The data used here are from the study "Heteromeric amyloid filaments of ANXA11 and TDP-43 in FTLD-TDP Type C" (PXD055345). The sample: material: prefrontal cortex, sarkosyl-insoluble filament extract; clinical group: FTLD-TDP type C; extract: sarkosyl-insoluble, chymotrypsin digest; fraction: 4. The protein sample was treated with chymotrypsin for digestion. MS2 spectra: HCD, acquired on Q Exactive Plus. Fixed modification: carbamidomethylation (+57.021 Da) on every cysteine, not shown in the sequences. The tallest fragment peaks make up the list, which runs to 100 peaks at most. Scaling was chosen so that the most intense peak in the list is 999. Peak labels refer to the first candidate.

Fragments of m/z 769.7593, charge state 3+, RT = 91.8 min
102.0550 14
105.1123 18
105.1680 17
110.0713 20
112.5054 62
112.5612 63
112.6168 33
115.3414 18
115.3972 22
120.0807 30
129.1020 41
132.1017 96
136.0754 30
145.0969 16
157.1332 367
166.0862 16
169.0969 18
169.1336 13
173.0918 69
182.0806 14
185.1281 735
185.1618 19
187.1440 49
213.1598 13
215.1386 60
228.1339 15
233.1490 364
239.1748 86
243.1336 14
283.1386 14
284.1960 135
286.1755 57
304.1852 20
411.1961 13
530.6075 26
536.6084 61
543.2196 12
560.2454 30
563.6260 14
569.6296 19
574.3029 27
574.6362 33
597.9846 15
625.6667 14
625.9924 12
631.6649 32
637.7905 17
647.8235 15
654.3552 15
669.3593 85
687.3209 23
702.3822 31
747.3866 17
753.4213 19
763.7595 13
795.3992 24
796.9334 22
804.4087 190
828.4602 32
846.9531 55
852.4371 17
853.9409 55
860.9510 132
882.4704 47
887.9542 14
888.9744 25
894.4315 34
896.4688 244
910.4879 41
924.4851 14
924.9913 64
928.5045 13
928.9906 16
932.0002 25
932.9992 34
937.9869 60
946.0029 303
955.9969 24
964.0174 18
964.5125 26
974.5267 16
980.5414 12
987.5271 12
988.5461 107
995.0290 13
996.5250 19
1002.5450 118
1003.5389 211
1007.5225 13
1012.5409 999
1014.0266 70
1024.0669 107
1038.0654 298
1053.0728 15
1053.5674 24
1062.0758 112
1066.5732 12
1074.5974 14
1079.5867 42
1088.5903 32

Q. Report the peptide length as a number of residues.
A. A total of 22 residues.

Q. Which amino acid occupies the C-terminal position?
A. Leucine or isoleucine, symbol L/I.

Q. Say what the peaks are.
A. 132.1017 y1 +L; 233.1490 y2 +T; 304.1852 y3 +A; 828.4602 y15^2+; 928.5045 y17^2+ +AE; 964.0174 y18^2+ +A; 1012.5409 y19^2+ +P; 1062.0758 y20^2+ +V; 185.1281 b2 +AL; 284.1960 b3 +V; 753.4213 b14^2+; 796.9334 b15^2+ +S; 888.9744 b17^2+ +PS; 946.0029 b18^2+ +N; 1002.5450 b19^2+ +L; 1038.0654 b20^2+ +A; 1088.5903 b21^2+ +T; 215.1386 y2-H2O; 286.1755 y3-H2O; 1003.5389 y19-H2O^2+; 1053.0728 y20-H2O^2+; 1053.5674 y20-NH3^2+; 1079.5867 b21-H2O^2+; 157.1332 a2; 763.7595 parent-H2O^3+; 145.0969 int(AT-CO); 169.0969 int(PA); 173.0918 int(AT); 213.1598 int(LV); 228.1339 int(NL); 243.1336 int(EI); 102.0550 E immonium; 964.5125 y18^2+ M+1

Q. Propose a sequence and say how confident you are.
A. ALVPAAEIRAVREESPSNLATL [almost certain, 99%]

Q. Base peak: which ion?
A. m/z: 1012.5409 | Ion: y19^2+ | Description: the last 19 residues (PAAEIRAVREESPSNLATL), charge 2+

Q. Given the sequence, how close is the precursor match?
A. A theoretical m/z of 769.7604 puts the error at -1.4 ppm.

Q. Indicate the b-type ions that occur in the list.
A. b2, b3, b14, b15, b17, b18, b19, b20 and b21.